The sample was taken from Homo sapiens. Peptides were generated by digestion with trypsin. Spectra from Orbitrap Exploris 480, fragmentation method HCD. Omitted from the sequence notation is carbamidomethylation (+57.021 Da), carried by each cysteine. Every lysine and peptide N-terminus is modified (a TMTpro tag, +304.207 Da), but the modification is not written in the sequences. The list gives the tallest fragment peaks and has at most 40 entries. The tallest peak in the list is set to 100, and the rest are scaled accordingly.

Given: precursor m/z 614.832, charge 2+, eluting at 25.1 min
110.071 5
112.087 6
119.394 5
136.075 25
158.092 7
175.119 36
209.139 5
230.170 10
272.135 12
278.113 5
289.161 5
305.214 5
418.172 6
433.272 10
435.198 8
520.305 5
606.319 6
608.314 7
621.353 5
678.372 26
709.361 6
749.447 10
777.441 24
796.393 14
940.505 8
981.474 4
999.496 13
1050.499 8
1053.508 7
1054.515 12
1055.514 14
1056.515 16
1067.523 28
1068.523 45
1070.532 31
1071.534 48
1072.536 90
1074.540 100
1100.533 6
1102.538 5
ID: QSTGVYNR (0.99)
Modified residues: only the fixed ones | Bonds covered: 7 of 7 | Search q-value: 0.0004 | Protein: Leiomodin-1 (LMOD1, P29536) | Position in protein: 58-65
Explained peaks:
175.12: y1+
289.16: y2+
608.31: y5+
709.36: y6+
796.39: y7+
433.27: b1+
520.31: b2+
621.35: b3+
678.37: b4+
777.44: b5+
940.51: b6+
158.09: y1-NH3+
272.14: y2-NH3+
435.20: y3-NH3+
749.45: a5+
606.32: precursor-NH3++
112.09: imm R-NH3
136.08: imm Y
305.21: tag ion